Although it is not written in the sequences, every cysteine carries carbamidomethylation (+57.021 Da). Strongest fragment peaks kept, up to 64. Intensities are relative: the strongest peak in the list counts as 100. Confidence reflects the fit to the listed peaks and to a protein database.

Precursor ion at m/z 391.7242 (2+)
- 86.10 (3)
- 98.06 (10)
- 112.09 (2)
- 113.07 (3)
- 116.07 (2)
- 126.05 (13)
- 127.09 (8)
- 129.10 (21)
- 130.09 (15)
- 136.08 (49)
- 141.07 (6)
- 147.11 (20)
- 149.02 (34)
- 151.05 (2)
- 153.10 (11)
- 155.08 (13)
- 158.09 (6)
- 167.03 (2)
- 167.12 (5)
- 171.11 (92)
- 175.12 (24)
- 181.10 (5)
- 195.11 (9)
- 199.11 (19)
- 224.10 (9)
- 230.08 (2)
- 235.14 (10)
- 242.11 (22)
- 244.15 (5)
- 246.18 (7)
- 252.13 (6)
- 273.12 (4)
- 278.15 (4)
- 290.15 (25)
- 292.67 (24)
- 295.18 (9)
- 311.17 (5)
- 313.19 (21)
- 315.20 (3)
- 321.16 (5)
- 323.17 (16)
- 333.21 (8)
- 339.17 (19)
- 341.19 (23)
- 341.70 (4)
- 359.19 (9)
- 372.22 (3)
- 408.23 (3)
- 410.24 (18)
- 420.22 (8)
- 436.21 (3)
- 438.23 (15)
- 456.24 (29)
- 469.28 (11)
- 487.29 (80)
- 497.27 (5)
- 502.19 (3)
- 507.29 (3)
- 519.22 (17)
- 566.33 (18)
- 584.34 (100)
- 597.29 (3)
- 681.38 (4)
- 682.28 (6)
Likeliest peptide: TPPPGSVK, 0.98
Mods: none | Molecular formula: C35H59N9O11 | Mass error: +0.6 ppm | Bond coverage: 6 of 7 | Source protein: Secretory carrier-associated membrane protein 1 (Scamp1, Q8K021) | Protein positions: 45-52 | Organism: Mus musculus | Stretches of unproven order: P4-G5
Ions assigned:
y1	147.11
y2	246.18
y3	333.21
y5	487.29
y5^2	244.15
y6	584.34
y6^2	292.67
y7	681.38
b2	199.11
y1-H2O	129.10
y1-NH3	130.09
y3-H2O	315.20
y4-H2O	372.22
y5-H2O	469.28
y5-H2O^2	235.14
y6-H2O	566.33
b2-H2O	181.10
b3-H2O	278.15
a2	171.11
int PG-CO	127.09
int PG	155.08
int PP-CO	167.12
int PP	195.11
int PGS-H2O	224.10
int PGS	242.11
int PPG	252.13
int PPGS	339.17
int PPGSV	438.23

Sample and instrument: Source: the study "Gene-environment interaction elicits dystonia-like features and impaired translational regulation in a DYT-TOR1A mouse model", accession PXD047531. The sample derives from Mus musculus. The study tests whether a peripheral nerve crush injury triggers dystonia-like movement in mice carrying the DYT-TOR1A knock-in mutation, compared with wild-type mice. Cortex, striatum and cerebellum from injured and naive animals were profiled by proteomics as part of a multi-omic analysis. The sample: material: cerebral cortex; treatment: naive (no nerve injury); fraction: 5. Proteins were digested with trypsin. Data were collected with HCD fragmentation on Orbitrap Fusion.